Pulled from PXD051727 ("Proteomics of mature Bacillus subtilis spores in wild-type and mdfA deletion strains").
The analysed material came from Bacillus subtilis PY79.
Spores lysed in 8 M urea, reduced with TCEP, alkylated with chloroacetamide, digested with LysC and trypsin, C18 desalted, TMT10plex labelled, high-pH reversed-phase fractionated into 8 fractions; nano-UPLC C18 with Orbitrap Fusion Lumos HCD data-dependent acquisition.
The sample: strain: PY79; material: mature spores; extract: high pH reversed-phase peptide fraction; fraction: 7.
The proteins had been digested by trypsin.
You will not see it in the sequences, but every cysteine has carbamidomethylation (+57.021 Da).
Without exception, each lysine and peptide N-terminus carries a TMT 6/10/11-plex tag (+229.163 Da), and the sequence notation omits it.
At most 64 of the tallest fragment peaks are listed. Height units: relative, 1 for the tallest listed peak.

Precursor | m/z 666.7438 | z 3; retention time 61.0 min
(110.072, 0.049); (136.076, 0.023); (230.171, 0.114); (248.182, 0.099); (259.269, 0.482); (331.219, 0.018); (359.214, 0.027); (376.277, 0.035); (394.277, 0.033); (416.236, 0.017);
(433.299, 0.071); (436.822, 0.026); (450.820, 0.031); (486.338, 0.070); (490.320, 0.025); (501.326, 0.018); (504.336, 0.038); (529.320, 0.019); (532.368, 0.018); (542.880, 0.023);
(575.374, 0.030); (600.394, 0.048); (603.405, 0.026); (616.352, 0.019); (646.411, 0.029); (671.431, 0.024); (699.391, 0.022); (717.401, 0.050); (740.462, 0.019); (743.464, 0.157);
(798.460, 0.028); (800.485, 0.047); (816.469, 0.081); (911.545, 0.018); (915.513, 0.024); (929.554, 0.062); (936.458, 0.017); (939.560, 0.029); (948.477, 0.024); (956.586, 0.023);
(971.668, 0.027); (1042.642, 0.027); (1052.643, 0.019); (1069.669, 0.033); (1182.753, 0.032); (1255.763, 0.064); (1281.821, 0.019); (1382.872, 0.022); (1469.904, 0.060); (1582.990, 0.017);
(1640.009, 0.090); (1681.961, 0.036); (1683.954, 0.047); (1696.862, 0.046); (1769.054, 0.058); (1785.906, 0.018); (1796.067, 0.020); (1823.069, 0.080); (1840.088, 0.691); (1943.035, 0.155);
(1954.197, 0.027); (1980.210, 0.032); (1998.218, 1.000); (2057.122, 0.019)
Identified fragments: [(376.28, "y1"), (433.30, "y2"), (532.37, "y3"), (646.41, "y4"), (743.46, "y5"), (956.59, "y7"), (1069.67, "y8"), (1182.75, "y9"), (1281.82, "y10"), (1382.87, "y11"), (1469.90, "y12"), (1582.99, "y13"), (1640.01, "y14"), (359.21, "b1"), (416.24, "b2"), (529.32, "b3"), (616.35, "b4"), (717.40, "b5"), (816.47, "b6"), (929.55, "b7"), (1042.64, "b8"), (1255.76, "b10"), (939.56, "y7-17"), (1052.64, "y8-17"), (699.39, "b5-18"), (798.46, "b6-18"), (911.55, "b7-18"), (331.22, "a1"), (501.33, "a3"), (1998.22, "prec"), (230.17, "whole tag")]
Likeliest peptide: EGLSTVIIGRPNVGK
Reliability: almost certain, 99%
Calculated mass: 1997.2039 Da; Error: +2.8 ppm; Share of listed intensity explained: 48%; Bond coverage: 13 of 14; Protein: tRNA modification GTPase MnmE (mnmE, P25811); Position in protein: 220-234; Residues the ladder does not order: G9-R10
Likely interfering peptide: KLSIAIDGPAAAGK (3+, m/z 667.09): y3 504.34, y4 575.37, y7 800.49, y8 915.51, b5 971.67